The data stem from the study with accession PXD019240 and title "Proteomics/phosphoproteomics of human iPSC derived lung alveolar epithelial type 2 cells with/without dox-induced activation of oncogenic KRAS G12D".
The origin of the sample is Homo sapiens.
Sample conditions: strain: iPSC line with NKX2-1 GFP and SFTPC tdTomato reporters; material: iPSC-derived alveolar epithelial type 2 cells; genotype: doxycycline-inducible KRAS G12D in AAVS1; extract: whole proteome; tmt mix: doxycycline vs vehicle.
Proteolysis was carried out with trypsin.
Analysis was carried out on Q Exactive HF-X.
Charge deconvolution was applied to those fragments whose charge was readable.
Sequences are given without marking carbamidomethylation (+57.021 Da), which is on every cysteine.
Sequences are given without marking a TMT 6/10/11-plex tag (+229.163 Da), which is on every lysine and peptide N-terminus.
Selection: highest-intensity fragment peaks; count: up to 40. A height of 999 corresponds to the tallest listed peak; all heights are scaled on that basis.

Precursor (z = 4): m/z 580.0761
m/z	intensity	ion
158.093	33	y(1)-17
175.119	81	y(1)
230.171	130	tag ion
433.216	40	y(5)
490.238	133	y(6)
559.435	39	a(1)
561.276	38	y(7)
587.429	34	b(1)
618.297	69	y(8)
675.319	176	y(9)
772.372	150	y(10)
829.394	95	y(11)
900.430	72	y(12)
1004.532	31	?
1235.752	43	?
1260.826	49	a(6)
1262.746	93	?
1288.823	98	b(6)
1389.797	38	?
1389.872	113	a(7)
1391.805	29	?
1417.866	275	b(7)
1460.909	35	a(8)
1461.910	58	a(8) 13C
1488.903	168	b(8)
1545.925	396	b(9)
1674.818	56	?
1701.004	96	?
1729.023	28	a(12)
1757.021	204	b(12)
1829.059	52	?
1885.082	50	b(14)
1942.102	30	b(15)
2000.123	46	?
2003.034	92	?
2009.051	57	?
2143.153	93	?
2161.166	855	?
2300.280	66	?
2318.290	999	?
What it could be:
- KSGAKEEAGPGGAGGGGSR (very high, 99%)
Mods: only the fixed ones
Chemical formula: C88[13C]12H168N27[15N]3O32
Calculated monoisotopic mass: 2316.2755 Da
Error: -0.1 ppm
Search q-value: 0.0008
Source protein: Splicing factor, suppressor of white-apricot homolog (SFSWAP, Q12872)
Organism: Homo sapiens
Residues the ladder does not order: S2-E6, G16-S18